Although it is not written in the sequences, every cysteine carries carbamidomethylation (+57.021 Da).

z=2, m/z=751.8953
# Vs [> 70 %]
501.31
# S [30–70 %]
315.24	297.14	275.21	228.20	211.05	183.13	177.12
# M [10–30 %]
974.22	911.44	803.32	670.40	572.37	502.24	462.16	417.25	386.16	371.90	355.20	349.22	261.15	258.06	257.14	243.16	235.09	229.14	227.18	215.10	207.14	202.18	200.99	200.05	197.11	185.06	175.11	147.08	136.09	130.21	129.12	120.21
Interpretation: LNSFIQVEAPEQK
Reliability: 99%
Could also be: none in contention
Modifications: none; Formula: C67H107N17O22; Calculated mass: 1501.7777 Da; Precursor mass error: -1.1 ppm; Share of listed intensity explained: 48%; Bonds covered: 7 of 12; Protein: Adenomatous polyposis coli protein (Apc, P70478); Location: 2721-2733; Precursor neutral mass: 1501.776 Da; Order not fixed by the main ion series: L1-N2, I5-E8, P10-E11
Assignments: 147.08 is y1, 275.21 is y2, 501.31 is y4, 572.37 is y5, 228.20 is b2, 315.24 is b3, 462.16 is b4, 129.12 is y1-18, 257.14 is y2-18, 386.16 is y3-18, 911.44 is y8-17, 211.05 is b2-17, 297.14 is b3-18, 200.05 is a2, 120.21 is F immonium, 502.24 is y4 iso1

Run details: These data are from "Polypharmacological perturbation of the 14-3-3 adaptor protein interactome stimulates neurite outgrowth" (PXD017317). The sample was taken from Rattus norvegicus. Conditions of this sample: material: cortical neuron lysate; time: 7 days in vitro; extract: GST-14-3-3 epsilon pull-down. Proteins were proteolysed with trypsin. The instrument used was Orbitrap Fusion. MS2 resolution: low (0.5 m/z tolerance).